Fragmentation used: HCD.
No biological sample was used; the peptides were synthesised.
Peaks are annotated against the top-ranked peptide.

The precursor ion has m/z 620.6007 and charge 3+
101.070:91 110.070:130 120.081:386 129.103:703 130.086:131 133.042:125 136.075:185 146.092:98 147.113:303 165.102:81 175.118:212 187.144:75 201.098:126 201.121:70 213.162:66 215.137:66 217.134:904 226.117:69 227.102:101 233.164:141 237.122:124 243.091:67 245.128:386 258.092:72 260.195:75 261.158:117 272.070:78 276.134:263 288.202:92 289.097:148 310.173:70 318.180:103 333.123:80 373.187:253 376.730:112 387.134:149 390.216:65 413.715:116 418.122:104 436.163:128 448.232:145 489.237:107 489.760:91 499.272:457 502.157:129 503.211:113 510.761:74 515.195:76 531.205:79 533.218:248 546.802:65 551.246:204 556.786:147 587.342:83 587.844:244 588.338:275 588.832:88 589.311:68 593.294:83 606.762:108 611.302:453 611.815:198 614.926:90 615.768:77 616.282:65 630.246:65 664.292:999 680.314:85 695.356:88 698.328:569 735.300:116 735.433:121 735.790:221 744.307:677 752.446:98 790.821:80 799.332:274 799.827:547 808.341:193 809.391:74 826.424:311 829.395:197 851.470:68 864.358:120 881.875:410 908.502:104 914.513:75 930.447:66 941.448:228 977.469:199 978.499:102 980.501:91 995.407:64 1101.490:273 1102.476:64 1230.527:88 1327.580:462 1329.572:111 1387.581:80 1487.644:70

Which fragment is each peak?
175.118: y1 +R, 288.202: y2 +I, 448.232: y3 +C(cam), 611.302: y4 +Y, 698.328: y5 +S, 826.424: y6 +K, 413.715: y6^2, 941.448: y7 +D, 1101.490: y8 +C(cam), 551.246: y8^2, 1230.527: y9 +E, 615.768: y9^2, 1327.580: y10 +P, 664.292: y10^2, 744.307: y11^2 +C(cam), 808.341: y12^2 +Q, 881.875: y13^2 +F, 245.128: b2 +PF, 373.187: b3 +Q, 533.218: b4 +C(cam), 680.314: y5-H2O, 809.391: y6-NH3, 606.762: y9-H2O^2, 735.300: y11-H2O^2, 735.790: y11-NH3^2, 799.332: y12-H2O^2, 799.827: y12-NH3^2, 217.134: a2, 614.926: parent-NH3^3, 227.102: PE internal, 258.092: C(cam)P internal, 276.134: FQ internal, 289.097: QC(cam) internal, 387.134: C(cam)PE internal, 436.163: FQC(cam) internal, 502.157: PEC(cam)D internal, 515.195: QC(cam)PE internal, 101.070: imm. Q, 120.081: imm. F, 133.042: imm. C(cam), 136.075: imm. Y

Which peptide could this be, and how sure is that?
PFQC(cam)PEC(cam)DKSYC(cam)IR
Assignment confidence: almost certain

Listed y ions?
y1, y2, y3, y4, y5, y6, y7, y8, y9, y10, y11, y12 and y13.

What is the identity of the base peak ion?
m/z 664.292 represents y10^2, namely the last 10 residues (PECDKSYCIR), charge 2+.